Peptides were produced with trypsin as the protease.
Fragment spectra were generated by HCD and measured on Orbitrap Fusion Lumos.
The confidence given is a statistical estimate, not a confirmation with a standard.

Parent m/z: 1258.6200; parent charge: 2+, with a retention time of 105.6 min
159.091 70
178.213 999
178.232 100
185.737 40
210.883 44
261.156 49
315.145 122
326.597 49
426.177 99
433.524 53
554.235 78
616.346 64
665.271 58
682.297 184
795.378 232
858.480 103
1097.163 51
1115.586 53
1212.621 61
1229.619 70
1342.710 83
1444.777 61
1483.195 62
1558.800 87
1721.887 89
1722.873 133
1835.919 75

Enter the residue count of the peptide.
Residue count: 19.

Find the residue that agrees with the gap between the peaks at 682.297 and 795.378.
Delta = 113.081; match: leucine or isoleucine (L/I) (residue mass 113.084).

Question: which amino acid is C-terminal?
Lysine, written K.

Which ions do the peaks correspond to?
y2 +NK = 261.16; y5 +QNL = 616.35; y6 +K(+114.04) = 858.48; y8 +AW = 1115.59; y9 +N = 1229.62; y10 +L = 1342.71; y12 +DT = 1558.80; y13 +Y = 1721.89; b3 +(-17.03)-QQW = 426.18; b4 +Q = 554.24; b5 +Q = 682.30; b6 +L = 795.38; y9-NH3 = 1212.62; b5-NH3 = 665.27; int(QW) = 315.15; immonium W = 159.09

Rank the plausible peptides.
(-17.03)-QQWQQLYDTLNAWK(+114.04)QNLNK
Confidence: 0.99

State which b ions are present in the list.
b3, b4, b5 and b6.